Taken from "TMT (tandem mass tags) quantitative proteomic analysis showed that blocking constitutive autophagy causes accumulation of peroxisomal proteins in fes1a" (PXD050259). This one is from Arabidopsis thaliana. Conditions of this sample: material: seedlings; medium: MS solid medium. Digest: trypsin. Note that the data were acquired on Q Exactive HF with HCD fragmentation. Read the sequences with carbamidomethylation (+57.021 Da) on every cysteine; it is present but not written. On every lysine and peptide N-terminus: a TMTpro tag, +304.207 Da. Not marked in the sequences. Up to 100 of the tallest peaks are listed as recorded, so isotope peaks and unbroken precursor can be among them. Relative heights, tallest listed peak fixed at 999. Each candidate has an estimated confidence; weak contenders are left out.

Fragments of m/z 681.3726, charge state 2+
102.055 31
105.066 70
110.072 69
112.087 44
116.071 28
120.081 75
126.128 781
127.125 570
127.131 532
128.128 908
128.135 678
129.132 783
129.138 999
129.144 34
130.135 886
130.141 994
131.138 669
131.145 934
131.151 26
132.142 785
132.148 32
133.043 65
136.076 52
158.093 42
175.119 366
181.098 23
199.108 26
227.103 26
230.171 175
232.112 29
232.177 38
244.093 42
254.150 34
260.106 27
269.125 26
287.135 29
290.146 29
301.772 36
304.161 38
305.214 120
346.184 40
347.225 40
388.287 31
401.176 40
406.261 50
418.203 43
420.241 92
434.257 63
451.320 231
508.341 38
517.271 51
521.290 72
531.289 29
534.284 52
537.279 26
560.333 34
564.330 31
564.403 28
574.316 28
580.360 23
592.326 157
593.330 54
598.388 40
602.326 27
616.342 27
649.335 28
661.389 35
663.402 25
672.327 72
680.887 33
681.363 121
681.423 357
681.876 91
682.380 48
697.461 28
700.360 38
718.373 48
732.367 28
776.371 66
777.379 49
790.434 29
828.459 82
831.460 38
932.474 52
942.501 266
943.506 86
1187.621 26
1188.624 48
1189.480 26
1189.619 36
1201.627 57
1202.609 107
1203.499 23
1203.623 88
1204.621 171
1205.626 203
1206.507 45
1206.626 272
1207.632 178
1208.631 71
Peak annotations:
* 175.119 = y1 +R
* 304.161 = y2 +E
* 418.203 = y3 +N
* 531.289 = y4 +L
* 828.459 = y7 +PSL
* 942.501 = y8 +N
* 420.241 = b1 +D
* 534.284 = b2 +N
* 718.373 = b4 +PS
* 831.460 = b5 +L
* 1187.621 = b8 +LNE
* 158.093 = y1-NH3
* 287.135 = y2-NH3
* 401.176 = y3-NH3
* 700.360 = b4-H2O
* 102.055 = imm(E)
* 112.087 = imm(R-NH3)
* 305.214 = whole tag
* 126.128 = tag reporter
* 127.125 = tag reporter
* 127.131 = tag reporter
* 128.128 = tag reporter
* 128.135 = tag reporter
* 129.132 = tag reporter
* 129.138 = tag reporter
* 129.144 = tag reporter
* 130.135 = tag reporter
* 130.141 = tag reporter
* 131.138 = tag reporter
* 131.145 = tag reporter
* 131.151 = tag reporter
* 132.142 = tag reporter
* 132.148 = tag reporter
* 943.506 = y8 isotope
Best candidate: DNPSLLNER (0.99)
Modifications: only the fixed ones
Elemental formula: C51[13C]7H97N15[15N]2O20
Monoisotopic mass: 1360.7271 Da
Cleavages seen: 7 of 8
Neutral mass: 1360.731 Da